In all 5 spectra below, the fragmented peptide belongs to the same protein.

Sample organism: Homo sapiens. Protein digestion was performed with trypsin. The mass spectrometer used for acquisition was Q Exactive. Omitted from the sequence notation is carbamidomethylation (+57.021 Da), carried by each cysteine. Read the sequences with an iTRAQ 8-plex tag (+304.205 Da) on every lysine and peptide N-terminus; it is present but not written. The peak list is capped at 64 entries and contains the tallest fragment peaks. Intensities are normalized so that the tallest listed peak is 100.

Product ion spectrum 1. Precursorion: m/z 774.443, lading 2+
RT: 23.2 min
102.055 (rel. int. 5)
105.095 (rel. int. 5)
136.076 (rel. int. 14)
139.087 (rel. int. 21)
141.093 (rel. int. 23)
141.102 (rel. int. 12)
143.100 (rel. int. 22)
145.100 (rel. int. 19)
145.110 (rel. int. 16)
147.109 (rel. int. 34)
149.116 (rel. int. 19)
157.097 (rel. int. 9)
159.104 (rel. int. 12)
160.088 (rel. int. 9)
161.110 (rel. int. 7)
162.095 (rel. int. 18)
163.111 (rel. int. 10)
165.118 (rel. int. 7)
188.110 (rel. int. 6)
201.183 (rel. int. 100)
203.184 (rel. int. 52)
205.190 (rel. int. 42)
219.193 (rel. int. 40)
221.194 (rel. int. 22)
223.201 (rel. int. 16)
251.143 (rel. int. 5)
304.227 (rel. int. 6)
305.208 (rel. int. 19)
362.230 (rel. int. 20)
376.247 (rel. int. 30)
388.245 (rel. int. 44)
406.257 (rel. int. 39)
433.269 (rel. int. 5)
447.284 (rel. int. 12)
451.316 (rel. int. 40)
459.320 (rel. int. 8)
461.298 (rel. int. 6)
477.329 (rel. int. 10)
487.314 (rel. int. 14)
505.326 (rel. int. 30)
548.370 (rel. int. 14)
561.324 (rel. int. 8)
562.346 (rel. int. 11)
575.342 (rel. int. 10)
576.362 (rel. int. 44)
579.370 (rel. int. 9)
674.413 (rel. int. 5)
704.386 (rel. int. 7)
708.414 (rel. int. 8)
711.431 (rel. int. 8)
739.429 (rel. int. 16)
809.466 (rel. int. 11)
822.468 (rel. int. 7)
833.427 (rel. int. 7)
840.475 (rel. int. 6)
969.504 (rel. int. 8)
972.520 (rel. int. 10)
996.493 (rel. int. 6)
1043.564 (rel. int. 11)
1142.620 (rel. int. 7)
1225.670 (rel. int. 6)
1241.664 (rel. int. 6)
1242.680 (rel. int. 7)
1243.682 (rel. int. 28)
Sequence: TVAYTEQK
Probability correct: 99%
Alternative assignments: none close
Peak annotations: 102.055 (E immonium), 136.076 (Y immonium), 305.208 (whole tag), 406.257 (b1), 451.316 (y1), 477.329 (a2), 487.314 (b2-H2O), 505.326 (b2), 548.370 (a3), 562.346 (y2-NH3), 576.362 (b3), 579.370 (y2), 708.414 (y3), 711.431 (a4), 739.429 (b4), 809.466 (y4), 822.468 (b5-H2O), 840.475 (b5), 969.504 (b6), 972.520 (y5), 1043.564 (y6), 1142.620 (y7)
Probably co-isolated: AAQEEYVK (2+), giving 447.284 (b2), 575.342 (b3), 704.386 (b4), 833.427 (b5), 996.493 (b6)

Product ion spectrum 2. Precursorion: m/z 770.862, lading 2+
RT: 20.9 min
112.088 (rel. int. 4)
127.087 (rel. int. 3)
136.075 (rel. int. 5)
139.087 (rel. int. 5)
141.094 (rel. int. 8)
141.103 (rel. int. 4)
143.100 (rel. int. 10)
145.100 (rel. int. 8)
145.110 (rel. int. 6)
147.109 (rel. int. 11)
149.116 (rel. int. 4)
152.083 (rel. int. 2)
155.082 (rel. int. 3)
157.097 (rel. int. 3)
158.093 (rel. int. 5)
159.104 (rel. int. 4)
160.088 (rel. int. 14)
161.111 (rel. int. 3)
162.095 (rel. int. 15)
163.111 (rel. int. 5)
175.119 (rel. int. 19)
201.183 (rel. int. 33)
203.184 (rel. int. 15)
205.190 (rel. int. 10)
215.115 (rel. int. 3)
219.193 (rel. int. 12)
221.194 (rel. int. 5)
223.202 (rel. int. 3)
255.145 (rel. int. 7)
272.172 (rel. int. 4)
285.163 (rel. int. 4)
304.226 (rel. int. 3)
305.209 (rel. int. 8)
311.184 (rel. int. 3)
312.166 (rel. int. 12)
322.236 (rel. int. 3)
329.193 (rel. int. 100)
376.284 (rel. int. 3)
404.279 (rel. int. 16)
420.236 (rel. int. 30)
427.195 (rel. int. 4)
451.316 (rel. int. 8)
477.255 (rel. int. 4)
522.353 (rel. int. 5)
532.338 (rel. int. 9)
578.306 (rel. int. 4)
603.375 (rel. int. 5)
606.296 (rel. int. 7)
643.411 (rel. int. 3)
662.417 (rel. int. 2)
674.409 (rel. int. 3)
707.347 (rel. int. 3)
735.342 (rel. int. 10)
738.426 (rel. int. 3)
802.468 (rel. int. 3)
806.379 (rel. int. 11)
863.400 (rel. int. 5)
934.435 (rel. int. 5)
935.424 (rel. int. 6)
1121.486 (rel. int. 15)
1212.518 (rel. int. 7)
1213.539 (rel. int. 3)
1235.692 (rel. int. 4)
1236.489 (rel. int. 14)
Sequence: DGEEAGAYDGPR
Probability correct: 99%
Alternative assignments: none close
Peak annotations: 112.088 (R-NH3 immonium), 127.087 (internal GP-CO), 136.075 (Y immonium), 155.082 (internal GP), 158.093 (y1-NH3), 175.119 (y1), 255.145 (y2-NH3), 272.172 (y2), 305.209 (whole tag), 312.166 (y3-NH3), 329.193 (y3), 420.236 (b1), 427.195 (y4-NH3), 477.255 (b2), 578.306 (a3), 606.296 (b3), 707.347 (a4), 735.342 (b4), 806.379 (b5), 863.400 (b6), 934.435 (b7), 935.424 (y9), 1121.486 (y11), 1212.518 (b9)

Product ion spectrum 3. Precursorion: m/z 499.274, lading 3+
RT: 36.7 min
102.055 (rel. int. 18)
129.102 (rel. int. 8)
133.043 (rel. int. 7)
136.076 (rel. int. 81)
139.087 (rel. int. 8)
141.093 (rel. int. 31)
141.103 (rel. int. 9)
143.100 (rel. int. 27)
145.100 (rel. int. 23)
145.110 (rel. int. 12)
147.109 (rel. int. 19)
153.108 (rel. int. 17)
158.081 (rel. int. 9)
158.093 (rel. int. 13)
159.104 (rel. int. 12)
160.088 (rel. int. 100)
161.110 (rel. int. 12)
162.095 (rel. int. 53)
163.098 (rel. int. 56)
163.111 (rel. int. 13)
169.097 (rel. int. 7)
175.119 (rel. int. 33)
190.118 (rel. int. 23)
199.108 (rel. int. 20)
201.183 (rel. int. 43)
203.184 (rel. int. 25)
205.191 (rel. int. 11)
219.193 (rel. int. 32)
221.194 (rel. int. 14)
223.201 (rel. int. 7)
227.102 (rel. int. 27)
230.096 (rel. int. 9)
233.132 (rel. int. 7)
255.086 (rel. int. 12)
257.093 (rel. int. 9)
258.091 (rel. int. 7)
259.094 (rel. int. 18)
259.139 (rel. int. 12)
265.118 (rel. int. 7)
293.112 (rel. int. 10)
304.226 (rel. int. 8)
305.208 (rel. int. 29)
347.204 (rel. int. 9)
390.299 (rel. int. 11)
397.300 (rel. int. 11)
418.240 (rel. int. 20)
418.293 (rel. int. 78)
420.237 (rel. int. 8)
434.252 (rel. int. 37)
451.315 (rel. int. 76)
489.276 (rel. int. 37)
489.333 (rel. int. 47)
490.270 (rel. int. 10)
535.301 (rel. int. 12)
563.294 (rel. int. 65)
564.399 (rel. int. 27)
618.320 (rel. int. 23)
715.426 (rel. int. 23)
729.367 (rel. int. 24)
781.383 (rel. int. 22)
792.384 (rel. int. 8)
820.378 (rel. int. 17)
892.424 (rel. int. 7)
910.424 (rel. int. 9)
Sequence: LAPEYEAAATR
Probability correct: 99%
Alternative assignments: none close
Peak annotations: 102.055 (E immonium), 136.076 (Y immonium), 158.093 (y1-NH3), 175.119 (y1), 259.139 (y2-NH3), 347.204 (y3), 390.299 (a1), 418.240 (y4), 418.293 (b1), 489.276 (y5), 489.333 (b2), 618.320 (y6), 715.426 (b4), 781.383 (y7), 910.424 (y8)

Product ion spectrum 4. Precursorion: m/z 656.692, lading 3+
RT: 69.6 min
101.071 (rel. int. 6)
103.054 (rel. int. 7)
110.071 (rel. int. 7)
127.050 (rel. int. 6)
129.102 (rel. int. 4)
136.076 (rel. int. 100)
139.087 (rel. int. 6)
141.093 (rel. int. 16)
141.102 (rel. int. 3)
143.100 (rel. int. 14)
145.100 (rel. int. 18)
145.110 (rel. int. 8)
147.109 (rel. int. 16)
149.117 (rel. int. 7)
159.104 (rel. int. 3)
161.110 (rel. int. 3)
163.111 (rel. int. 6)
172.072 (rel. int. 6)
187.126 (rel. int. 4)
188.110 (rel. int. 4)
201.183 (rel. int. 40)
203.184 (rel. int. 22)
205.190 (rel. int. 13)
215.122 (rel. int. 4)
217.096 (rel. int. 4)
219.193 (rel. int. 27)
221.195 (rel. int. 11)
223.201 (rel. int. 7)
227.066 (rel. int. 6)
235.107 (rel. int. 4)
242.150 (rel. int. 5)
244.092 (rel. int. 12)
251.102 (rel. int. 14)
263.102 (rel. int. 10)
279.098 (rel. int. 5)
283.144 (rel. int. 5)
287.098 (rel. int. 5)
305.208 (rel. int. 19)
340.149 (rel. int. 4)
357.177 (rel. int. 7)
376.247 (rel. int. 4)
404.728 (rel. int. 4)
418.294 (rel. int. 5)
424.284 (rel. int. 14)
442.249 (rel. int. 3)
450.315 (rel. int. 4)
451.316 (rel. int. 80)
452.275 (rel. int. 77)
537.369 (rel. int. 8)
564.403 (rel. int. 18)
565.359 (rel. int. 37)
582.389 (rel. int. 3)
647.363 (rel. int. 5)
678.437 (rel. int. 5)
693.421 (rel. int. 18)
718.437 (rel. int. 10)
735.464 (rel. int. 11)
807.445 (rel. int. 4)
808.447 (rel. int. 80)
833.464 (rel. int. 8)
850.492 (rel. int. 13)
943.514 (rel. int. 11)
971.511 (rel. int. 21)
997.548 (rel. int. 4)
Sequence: FLQDYFDGNLK
Probability correct: 99%
Alternative assignments: none close
Peak annotations: 101.071 (Q immonium), 136.076 (Y immonium), 172.072 (internal GN), 235.107 (internal FD-CO), 242.150 (internal LQ), 244.092 (internal QD), 251.102 (internal DY-CO), 263.102 (internal FD), 279.098 (internal DY), 287.098 (internal DGN), 357.177 (internal LQD), 424.284 (a1), 451.316 (y1), 452.275 (b1), 537.369 (a2), 564.403 (y2), 565.359 (b2), 678.437 (y3), 693.421 (b3), 718.437 (y4-NH3), 735.464 (y4), 808.447 (b4), 833.464 (y5-NH3), 850.492 (y5), 943.514 (a5), 971.511 (b5), 997.548 (y6)

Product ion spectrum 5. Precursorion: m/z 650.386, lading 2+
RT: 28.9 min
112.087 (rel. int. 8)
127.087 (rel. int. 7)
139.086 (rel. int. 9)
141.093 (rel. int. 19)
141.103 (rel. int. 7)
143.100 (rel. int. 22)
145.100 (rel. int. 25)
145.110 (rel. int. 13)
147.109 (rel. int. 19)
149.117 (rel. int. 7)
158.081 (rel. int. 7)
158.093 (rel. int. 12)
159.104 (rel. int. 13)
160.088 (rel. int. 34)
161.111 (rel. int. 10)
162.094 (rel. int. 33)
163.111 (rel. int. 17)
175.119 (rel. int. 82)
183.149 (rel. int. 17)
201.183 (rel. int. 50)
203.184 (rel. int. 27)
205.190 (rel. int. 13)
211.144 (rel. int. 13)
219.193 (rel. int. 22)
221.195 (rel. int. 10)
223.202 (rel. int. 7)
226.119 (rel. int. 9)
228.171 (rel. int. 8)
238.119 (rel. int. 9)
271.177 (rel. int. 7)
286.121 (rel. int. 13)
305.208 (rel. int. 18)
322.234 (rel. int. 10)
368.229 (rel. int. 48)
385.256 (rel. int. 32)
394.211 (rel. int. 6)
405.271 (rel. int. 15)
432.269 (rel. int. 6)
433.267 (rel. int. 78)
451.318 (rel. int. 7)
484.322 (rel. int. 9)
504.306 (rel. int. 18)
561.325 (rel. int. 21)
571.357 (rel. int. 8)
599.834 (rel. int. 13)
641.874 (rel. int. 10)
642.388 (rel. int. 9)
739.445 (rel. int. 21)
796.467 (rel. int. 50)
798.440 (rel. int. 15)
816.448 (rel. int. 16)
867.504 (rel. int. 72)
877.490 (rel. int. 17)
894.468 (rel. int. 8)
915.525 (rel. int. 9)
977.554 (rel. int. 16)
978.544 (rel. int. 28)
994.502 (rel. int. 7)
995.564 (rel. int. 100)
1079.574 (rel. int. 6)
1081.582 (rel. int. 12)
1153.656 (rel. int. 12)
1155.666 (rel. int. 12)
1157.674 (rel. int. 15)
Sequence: QAGPASVPLR
Probability correct: 99%
Alternative assignments: none close
Peak annotations: 112.087 (R-NH3 immonium), 158.093 (y1-NH3), 175.119 (y1), 183.149 (internal PL-CO), 211.144 (internal PL), 226.119 (internal AGP), 271.177 (y2-NH3), 368.229 (y3-NH3), 385.256 (y3), 405.271 (a1), 433.267 (b1), 484.322 (y4), 504.306 (b2), 561.325 (b3), 571.357 (y5), 641.874 (p-NH3++), 642.388 (y6), 739.445 (y7), 796.467 (y8), 798.440 (b6-H2O), 816.448 (b6), 867.504 (y9), 915.525 (b7)

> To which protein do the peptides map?
Protein disulfide-isomerase A3 (PDIA3, P30101).

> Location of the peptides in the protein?
LAPEYEAAATR (63-73), DGEEAGAYDGPR (108-119), QAGPASVPLR (131-140), TVAYTEQK (219-226), FLQDYFDGNLK (352-362).

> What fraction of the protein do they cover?
The peptides cover 52 of the 505 residues, i.e. 10%.